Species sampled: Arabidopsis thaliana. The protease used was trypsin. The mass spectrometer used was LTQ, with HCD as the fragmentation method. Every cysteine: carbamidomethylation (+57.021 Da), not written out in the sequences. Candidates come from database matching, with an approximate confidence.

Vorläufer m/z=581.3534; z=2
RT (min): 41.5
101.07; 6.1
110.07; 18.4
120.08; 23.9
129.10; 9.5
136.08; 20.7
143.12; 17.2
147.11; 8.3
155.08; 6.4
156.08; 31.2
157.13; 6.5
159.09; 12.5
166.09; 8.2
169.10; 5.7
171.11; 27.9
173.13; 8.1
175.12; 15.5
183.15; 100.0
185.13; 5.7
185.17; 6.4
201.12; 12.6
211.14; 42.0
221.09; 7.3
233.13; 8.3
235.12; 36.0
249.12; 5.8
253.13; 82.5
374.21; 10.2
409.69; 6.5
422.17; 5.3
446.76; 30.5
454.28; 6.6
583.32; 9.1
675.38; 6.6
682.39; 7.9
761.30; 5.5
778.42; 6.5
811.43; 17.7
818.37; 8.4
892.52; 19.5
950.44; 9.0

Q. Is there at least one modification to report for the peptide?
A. No.

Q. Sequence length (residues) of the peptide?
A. Peptide length = 11 residues.

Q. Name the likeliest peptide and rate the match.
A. GLVPLLDHVAK (confidence 0.98)

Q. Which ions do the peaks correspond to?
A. y1 (147.11) | y4 (454.28) | y6 (682.39) | y8 (892.52) | y8++ (446.76) | b2 (171.11) | y1-H2O (129.10) | y2-NH3 (201.12) | a2 (143.12) | internal PLLDHV (675.38) | imm H (110.07)

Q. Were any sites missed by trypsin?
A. No missed cleavages.

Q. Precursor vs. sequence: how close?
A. Expected m/z 581.3531; deviation +0.4 ppm.

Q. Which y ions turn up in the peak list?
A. y1, y4, y6 and y8.

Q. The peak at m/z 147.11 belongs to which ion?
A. Identity of m/z 147.11: y1 - the last residue (K), charge 1+.